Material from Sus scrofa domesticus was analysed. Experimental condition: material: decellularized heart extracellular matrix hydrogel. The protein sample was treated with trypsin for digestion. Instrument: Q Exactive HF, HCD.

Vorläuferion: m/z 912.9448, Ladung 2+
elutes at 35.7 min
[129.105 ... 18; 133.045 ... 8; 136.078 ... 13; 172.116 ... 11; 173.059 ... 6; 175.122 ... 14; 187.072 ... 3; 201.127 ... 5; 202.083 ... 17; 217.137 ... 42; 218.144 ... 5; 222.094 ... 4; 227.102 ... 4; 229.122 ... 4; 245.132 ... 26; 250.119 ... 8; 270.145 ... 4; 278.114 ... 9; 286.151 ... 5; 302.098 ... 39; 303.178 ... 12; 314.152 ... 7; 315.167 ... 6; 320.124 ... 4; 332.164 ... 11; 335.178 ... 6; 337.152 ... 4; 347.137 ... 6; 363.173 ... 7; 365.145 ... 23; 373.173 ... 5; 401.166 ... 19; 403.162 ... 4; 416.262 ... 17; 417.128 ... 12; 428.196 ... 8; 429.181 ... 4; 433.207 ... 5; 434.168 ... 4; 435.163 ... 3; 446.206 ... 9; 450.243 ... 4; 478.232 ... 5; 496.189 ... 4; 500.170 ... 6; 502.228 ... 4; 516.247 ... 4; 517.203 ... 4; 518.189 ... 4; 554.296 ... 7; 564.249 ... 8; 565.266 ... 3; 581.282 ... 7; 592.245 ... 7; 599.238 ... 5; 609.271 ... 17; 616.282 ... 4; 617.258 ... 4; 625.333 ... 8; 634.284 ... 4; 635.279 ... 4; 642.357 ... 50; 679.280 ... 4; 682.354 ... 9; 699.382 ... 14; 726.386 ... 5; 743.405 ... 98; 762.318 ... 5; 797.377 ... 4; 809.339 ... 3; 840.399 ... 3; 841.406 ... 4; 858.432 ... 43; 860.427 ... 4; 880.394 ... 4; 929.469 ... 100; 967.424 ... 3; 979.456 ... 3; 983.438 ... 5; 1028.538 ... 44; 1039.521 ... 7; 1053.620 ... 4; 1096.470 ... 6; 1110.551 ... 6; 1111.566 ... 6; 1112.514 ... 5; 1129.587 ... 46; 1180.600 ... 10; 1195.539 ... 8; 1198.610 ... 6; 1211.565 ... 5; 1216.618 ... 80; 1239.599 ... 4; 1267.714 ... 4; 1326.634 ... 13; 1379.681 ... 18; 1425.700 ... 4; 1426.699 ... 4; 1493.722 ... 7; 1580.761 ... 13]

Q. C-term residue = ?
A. The residue is arginine (R).

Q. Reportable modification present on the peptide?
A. None.

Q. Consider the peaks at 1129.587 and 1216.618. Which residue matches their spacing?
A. The residue mass of serine (S) is 87.032, which matches the gap of 87.031.

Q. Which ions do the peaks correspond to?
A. 929.469 = y8 | 743.405 = y6 | 1216.618 = y11 | 642.357 = y5 | 1129.587 = y10 | 1028.538 = y9 | 858.432 = y7 | 217.137 = a2 | 245.132 = b2 | 365.145 = int SNY | 1379.681 = y12 | 202.083 = int SN | 416.262 = y3 | 609.271 = b5 | 175.122 = y1 | 1580.761 = y14 | 136.078 = immonium Y | 303.178 = y2 | 332.164 = b3 | 446.206 = b4 | 278.114 = int NY | 250.119 = int NY-CO | 428.196 = b4-H2O | 625.333 = y5-NH3 | 1493.722 = y13 | 314.152 = b3-H2O | 592.245 = b5-NH3 | 1111.566 = y10-H2O | 315.167 = int LSN | 347.137 = int SNY-H2O | 1198.610 = y11-H2O | 478.232 = int LSNY | 286.151 = y2-NH3 | 429.181 = b4-NH3 | 679.280 = b6-NH3 | 227.102 = int PE | 841.406 = y7-NH3 | 187.072 = int AD

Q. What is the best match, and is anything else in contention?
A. MLSNYSTVADTPEIQR
Confidence in the match: firm, 99%
Probable second peptide in the scan: TEAAEIVEGEDSAYSVR/2 at m/z 913.43, with 373.173 = b4 | 682.354 = y6 | 797.377 = y7 | 983.438 = y9